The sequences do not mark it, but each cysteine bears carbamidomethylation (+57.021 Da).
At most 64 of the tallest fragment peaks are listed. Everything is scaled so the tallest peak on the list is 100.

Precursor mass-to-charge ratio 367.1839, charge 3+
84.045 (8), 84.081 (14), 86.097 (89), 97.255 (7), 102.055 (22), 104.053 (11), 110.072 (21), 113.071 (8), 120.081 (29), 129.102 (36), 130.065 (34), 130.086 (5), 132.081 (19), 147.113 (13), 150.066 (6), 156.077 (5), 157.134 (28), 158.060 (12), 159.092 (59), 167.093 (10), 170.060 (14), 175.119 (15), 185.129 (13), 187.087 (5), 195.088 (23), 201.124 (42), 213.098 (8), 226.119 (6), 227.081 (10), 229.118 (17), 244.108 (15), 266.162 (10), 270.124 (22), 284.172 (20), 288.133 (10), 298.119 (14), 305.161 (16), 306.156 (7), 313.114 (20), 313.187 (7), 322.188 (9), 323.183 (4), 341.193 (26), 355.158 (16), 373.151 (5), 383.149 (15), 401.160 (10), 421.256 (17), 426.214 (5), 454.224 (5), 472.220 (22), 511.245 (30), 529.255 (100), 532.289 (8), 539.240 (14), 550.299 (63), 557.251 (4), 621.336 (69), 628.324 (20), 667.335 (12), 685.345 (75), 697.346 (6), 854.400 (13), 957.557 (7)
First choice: VEWGVGMGHK 99%
Modified residues: none | Elemental formula: C49H74N14O13S | Monoisotopic mass: 1098.5280 Da | Precursor error: +1.7 ppm | Matched intensity: 44% | Cleavages seen: 7 of 9 | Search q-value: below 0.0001 | Observed mass: 1098.530 Da | Residues whose order the peaks leave open: V1-E2, G6-M7
Annotated peaks:
- y1, 147.113
- y2, 284.172
- y3, 341.193
- y5, 529.255
- y6, 628.324
- y7, 685.345
- b2, 229.118
- b4, 472.220
- y1-H2O, 129.102
- y1-NH3, 130.086
- y2-H2O, 266.162
- y3-H2O, 323.183
- y4-H2O, 454.224
- y8-NH3, 854.400
- a2, 201.124
- internal EWG, 373.151
- internal GMGH, 383.149
- imm E-H2O, 84.045
- imm K-NH3, 84.081
- imm E, 102.055
- imm M, 104.053
- imm H, 110.072
- imm W, 159.092

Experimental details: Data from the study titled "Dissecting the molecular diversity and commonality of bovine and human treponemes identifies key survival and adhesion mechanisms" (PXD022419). Sample details: organism: Treponema phagedenis; material: cell pellet. Proteins were digested with trypsin. The data come from Q Exactive.